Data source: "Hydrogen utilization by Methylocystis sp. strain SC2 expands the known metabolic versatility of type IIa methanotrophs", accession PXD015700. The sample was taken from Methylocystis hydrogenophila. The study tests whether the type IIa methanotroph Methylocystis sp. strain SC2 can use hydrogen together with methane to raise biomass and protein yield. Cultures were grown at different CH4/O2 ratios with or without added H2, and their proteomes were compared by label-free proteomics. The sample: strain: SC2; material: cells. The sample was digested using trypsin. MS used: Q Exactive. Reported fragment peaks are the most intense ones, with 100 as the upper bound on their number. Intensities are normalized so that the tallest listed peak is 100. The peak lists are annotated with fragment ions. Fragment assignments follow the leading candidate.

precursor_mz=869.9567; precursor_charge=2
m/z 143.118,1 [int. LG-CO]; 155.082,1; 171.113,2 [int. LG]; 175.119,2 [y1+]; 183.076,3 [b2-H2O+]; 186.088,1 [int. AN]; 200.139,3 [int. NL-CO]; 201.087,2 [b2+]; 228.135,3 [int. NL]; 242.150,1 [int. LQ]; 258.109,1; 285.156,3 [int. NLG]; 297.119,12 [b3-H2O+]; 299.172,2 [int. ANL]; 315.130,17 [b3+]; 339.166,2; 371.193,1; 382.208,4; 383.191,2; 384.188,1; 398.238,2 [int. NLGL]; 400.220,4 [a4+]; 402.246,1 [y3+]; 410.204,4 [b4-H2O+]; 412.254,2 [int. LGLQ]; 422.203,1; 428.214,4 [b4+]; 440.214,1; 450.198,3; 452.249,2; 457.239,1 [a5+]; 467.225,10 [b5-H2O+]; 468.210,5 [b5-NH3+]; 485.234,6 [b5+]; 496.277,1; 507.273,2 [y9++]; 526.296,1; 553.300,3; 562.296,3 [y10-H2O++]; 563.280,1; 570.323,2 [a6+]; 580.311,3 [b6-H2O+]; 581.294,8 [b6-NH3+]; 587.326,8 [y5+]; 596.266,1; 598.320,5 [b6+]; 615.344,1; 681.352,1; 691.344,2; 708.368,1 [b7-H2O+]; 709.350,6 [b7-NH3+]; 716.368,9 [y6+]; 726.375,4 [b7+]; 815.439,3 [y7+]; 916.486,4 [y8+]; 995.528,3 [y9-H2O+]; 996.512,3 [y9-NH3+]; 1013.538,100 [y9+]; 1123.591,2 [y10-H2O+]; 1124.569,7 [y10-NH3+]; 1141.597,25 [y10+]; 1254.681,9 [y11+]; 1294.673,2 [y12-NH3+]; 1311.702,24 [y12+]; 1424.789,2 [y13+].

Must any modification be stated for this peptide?
No, none to report.

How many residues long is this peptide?
Length: 16 residues.

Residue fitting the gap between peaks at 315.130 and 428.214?
Here the gap is 113.084, a match for leucine or isoleucine (L/I) with its residue mass of 113.084.

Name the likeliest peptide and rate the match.
EANLGLQPTVEGQNLR
Probability: 0.99

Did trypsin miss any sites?
Missed sites: 0.

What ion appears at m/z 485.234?
m/z 485.234 is assigned as b5+, that is, the first 5 residues (EANLG), charge 1+.

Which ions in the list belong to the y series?
y1, y3, y5, y6, y7, y8, y9, y10, y11, y12 and y13.

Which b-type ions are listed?
b2, b3, b4, b5, b6 and b7.